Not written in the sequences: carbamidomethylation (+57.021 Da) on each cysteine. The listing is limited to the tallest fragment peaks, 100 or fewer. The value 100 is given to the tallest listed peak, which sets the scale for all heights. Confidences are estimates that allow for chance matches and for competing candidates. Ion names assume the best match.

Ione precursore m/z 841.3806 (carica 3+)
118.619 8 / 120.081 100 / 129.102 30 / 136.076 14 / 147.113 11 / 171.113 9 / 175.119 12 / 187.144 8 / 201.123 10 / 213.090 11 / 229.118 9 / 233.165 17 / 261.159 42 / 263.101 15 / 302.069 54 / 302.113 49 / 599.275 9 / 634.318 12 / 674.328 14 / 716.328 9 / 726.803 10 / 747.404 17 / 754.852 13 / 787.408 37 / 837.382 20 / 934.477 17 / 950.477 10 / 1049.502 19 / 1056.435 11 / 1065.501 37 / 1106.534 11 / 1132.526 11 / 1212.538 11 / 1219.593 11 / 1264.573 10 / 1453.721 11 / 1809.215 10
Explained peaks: 147.113 [y1], 837.382 [y7], 950.477 [y8], 1065.501 [y9], 1212.538 [y10], 674.328 [b6], 787.408 [b7], 934.477 [b8], 1049.502 [b9], 129.102 [y1-H2O], 1132.526 [b10-H2O], 201.123 [internal SL], 229.118 [internal DL], 233.165 [internal LF-CO], 261.159 [internal LF], 263.101 [internal DF], 120.081 [immonium F]
Shortlist:
* RAPDFSLFDTCFDLSNM(ox)NEVK, probability 90%
Precursor mass error: -2.1 ppm
Intensity explained: 58%
Cleavages seen: 9 of 20
Observed mass: 2521.120 Da
Residues the ladder does not order: R1-S6, T10-C11, S15-V20

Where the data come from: Derived from Arabidopsis thaliana. Experimental condition: strain: Columbia-0; genotype: wild type. Proteins were digested with trypsin. Measured on Q Exactive HF (HCD).